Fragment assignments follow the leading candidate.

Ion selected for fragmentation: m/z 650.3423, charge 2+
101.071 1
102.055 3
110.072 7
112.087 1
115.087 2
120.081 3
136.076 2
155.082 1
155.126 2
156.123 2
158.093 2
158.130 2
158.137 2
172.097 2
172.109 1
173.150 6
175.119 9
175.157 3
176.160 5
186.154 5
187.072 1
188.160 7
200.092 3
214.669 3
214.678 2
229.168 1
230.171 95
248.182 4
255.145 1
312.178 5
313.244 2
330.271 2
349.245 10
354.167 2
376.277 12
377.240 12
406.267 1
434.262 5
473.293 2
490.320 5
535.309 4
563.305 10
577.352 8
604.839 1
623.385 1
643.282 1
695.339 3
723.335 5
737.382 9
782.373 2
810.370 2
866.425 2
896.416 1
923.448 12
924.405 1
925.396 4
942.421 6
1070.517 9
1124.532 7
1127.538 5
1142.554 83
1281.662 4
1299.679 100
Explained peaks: 102.055 imm E, 120.081 imm F, 230.171 whole tag, 349.245 a1, 376.277 y1, 377.240 b1, 406.267 a2, 434.262 b2, 473.293 y2-NH3, 490.320 y2, 535.309 a3, 563.305 b3, 577.352 y3, 695.339 a4, 723.335 b4, 737.382 y4, 782.373 a5, 810.370 b5, 866.425 y5, 896.416 a6, 923.448 y6, 924.405 b6, 1299.679 precursor
Shortlist:
1) (+229.16)-FGEC(+57.02)SNK(+229.16) (prob. 99%)
PTMs: a TMT 6/10/11-plex tag on the N-terminus, carbamidomethylation on C4 and a TMT 6/10/11-plex tag on K7
Elemental formula: C50[13C]8H92N12[15N]2O17S
Calculated mass: 1298.6695 Da
Precursor error: +0.4 ppm
Intensity explained: 60%
Backbone bonds with an ion: 6 of 6
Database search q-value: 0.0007
Protein: Cleavage and polyadenylation specificity factor subunit 4 (CPSF4, O95639)
Species: Homo sapiens

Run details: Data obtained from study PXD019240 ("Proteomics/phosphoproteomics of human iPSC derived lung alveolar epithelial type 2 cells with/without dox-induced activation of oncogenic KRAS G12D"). The sample derives from Homo sapiens. The sample: strain: iPSC line with NKX2-1 GFP and SFTPC tdTomato reporters; material: iPSC-derived alveolar epithelial type 2 cells; genotype: doxycycline-inducible KRAS G12D in AAVS1; extract: whole proteome; tmt mix: doxycycline vs vehicle. The digest was prepared with trypsin. Instrument: Q Exactive HF-X. Fragments with a clear isotope pattern were recalculated as singly charged ions.